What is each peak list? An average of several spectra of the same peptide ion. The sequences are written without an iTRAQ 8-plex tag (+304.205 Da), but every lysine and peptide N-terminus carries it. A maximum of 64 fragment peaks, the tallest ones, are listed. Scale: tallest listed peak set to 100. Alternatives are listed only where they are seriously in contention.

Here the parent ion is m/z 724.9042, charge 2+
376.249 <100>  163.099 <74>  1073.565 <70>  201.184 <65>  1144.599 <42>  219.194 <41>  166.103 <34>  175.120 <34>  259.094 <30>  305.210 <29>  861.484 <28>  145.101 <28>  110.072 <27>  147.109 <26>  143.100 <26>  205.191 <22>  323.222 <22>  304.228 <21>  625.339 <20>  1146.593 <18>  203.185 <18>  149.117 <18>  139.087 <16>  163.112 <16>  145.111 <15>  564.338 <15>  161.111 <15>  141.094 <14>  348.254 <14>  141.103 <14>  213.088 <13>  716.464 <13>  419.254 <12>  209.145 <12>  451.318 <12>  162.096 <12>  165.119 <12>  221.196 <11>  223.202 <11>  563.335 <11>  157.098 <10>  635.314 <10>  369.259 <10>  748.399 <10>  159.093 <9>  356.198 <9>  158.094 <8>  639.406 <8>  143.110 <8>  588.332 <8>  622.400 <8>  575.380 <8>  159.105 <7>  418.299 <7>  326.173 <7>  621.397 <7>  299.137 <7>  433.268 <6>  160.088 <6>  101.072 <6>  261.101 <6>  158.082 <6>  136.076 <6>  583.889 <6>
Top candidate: APDILSNATSR, 0.99
PTMs: only the fixed ones; Backbone bonds with an ion: 5 of 10; Protein's organism: Escherichia coli
Labelled peaks:
158.094 y1-NH3
175.120 y1
305.210 intact tag
326.173 int PDI
348.254 a1
376.249 b1
588.332 b3
635.314 y6
748.399 y7
861.484 y8
1073.565 y10

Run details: Sample organism: Escherichia coli. The spectra were recorded with HCD fragmentation.